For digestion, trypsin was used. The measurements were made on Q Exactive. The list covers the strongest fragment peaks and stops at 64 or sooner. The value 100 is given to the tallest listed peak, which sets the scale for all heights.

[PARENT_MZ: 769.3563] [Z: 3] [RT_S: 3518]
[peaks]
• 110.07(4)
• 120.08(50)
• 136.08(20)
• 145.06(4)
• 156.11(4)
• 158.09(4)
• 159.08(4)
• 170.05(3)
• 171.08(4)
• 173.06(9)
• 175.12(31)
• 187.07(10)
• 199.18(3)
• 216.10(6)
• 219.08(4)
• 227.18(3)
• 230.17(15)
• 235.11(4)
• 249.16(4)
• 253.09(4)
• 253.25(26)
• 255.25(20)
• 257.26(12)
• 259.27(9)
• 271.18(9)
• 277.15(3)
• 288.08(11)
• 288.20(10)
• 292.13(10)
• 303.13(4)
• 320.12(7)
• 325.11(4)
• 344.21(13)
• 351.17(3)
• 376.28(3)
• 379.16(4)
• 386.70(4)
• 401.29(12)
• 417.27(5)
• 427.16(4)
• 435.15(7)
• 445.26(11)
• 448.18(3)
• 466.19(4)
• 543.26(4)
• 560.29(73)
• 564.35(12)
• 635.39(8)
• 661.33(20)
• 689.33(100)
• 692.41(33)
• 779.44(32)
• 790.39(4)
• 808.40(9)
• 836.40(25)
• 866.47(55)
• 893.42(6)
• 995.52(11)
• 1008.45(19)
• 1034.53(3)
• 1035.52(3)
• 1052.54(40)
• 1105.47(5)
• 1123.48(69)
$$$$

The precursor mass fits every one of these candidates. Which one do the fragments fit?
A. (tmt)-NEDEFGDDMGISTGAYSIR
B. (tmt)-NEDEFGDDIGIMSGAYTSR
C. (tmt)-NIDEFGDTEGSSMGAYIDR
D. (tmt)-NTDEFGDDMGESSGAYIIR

D = (tmt)-NTDEFGDDMGESSGAYIIR. Ion types: b and y; matched: 3 for A, 2 for B, 2 for C and 18 for D.

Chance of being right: 99%
Ion assignments: 120.08 -> immonium F, 136.08 -> immonium Y, 145.06 -> internal SG, 158.09 -> y1-NH3, 159.08 -> internal GE-CO, 173.06 -> internal GD, 175.12 -> y1, 187.07 -> internal GE, 199.18 -> internal II-CO, 216.10 -> internal SGA, 227.18 -> internal II, 230.17 -> whole tag, 235.11 -> internal AY, 249.16 -> internal YI-CO, 271.18 -> y2-NH3, 277.15 -> internal YI, 288.08 -> internal GDD, 288.20 -> y2, 292.13 -> internal GAY, 303.13 -> internal SSGA, 320.12 -> internal FGD, 344.21 -> b1, 379.16 -> internal SGAY, 401.29 -> y3, 417.27 -> a2, 435.15 -> internal FGDD, 445.26 -> b2, 543.26 -> b3-NH3, 560.29 -> b3, 564.35 -> y4, 635.39 -> y5, 661.33 -> a4, 689.33 -> b4, 692.41 -> y6, 779.44 -> y7, 808.40 -> a5, 836.40 -> b5, 866.47 -> y8, 893.42 -> b6, 995.52 -> y9, 1008.45 -> b7, 1034.53 -> y10-H2O, 1052.54 -> y10, 1105.47 -> b8-H2O, 1123.48 -> b8